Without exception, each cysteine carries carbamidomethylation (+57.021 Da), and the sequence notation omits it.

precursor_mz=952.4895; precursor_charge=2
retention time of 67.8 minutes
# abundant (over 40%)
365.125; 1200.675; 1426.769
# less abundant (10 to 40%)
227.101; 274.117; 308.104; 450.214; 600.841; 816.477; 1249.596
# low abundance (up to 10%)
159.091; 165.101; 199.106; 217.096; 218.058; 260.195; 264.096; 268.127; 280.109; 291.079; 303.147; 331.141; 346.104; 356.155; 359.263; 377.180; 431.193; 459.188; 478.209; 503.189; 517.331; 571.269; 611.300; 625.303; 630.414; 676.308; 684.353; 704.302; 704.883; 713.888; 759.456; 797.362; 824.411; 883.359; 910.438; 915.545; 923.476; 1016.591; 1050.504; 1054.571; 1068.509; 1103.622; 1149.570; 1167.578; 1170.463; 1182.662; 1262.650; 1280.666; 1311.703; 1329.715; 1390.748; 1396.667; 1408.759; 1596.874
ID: FCGLPQ[Deamidated]PSTVGELGTVLK, 0.99
PTMs: deamidation on Q6
Molecular formula: C85H138N20O27S
Monoisotopic mass: 1902.9761 Da
Matched intensity: 74%
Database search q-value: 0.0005
Organism: Mus musculus
Observed mass: 1902.964 Da
Identified fragments:
199.106  int PQ[Deamidated]-CO
218.058  int CG
227.101  int PQ[Deamidated]
260.195  y2
280.109  a2
308.104  b2
331.141  int CGL
359.263  y3
365.125  b3
450.214  a4
478.209  b4
517.331  y5
571.269  int PSTVGE
600.841  y12(2+)
611.300  int PQ[Deamidated]PSTV
630.414  y6
676.308  a6
704.302  b6
704.883  y14-H2O(2+)
713.888  y14(2+)
759.456  y7
816.477  y8
915.545  y9
1016.591  y10
1103.622  y11
1182.662  y12-H2O
1200.675  y12
1311.703  y13-H2O
1329.715  y13
1408.759  y14-H2O
1426.769  y14
1596.874  y16

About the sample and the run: Sample origin: Mus musculus. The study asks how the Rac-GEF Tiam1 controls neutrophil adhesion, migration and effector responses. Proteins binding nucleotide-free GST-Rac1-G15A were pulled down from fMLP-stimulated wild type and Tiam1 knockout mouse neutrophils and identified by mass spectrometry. Experimental condition: material: neutrophils; treatment: fMLP; bait GST-Rac1-G15A; extract: GST-Rac1-G15A pull-down, high-pH reversed-phase fractions. Digest: trypsin. Instrument used: Orbitrap Fusion Lumos. Fragmentation used: HCD.